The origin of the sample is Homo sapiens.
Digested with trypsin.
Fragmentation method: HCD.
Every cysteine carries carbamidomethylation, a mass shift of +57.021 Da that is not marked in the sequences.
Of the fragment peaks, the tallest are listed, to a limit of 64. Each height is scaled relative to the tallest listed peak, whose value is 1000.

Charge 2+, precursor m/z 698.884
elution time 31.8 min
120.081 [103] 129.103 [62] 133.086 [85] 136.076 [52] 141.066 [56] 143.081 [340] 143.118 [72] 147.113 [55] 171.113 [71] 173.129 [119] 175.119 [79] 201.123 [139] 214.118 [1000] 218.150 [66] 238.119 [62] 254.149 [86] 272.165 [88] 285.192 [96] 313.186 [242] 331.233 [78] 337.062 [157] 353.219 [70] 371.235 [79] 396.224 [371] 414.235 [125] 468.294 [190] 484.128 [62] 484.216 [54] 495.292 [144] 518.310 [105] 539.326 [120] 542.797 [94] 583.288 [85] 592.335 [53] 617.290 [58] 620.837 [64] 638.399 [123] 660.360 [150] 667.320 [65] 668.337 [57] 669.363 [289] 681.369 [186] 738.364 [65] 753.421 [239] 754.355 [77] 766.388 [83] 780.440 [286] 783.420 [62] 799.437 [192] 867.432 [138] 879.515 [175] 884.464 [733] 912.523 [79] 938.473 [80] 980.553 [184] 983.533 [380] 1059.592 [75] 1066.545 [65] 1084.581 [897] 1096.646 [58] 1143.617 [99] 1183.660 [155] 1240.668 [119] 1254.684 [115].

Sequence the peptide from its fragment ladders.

Precursor neutral mass is 1395.753 Da (m/z 698.884, charge state 2+).

y ladder, read from the C-terminal end, beginning with water plus a proton (19.018):
y1 147.113: +128.095 = K
y2 218.150: +71.037 = A
y3 331.233: +113.083 = L/I
y4 468.294: +137.061 = H
y5 539.326: +71.032 = A
y6 638.399: +99.073 = V
y7 753.421: +115.022 = D
y8 884.464: +131.043 = M
y9 983.533: +99.069 = V
y10 1084.581: +101.048 = T
y11 1183.660: +99.079 = V
y12 1254.684: +71.024 = A
Spacing between the final y ion and MH+: 142.08 = maybe A + A

b ions, from the N-terminus, starting at a proton (1.007):
b? 143.081: +142.074 = maybe A + A
b? 214.118: +71.037 = A
b? 313.186: +99.068 = V
b? 414.235: +101.049 = T

These singly charged ions give only part of the sequence: {142.074}AVTVMDVAHLAK. L is written for L/I.

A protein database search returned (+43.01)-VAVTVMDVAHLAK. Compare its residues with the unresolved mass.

142.074: (+43.01)-V, 142.074 by calculation
Peptide mass: 1395.754 Da (calculated).

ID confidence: firm
What each peak is: 129.103 (y1-H2O), 143.081 (b1), 143.118 (int. AV-CO), 147.113 (y1), 171.113 (int. AV), 201.123 (y2-NH3), 214.118 (b2), 218.150 (y2), 285.192 (a3), 313.186 (b3), 331.233 (y3), 396.224 (b4-H2O), 414.235 (b4), 468.294 (y4), 495.292 (b5-H2O), 539.326 (y5), 542.797 (y10^2+), 638.399 (y6), 753.421 (y7), 867.432 (y8-NH3), 884.464 (y8), 983.533 (y9), 1084.581 (y10), 1183.660 (y11), 1254.684 (y12)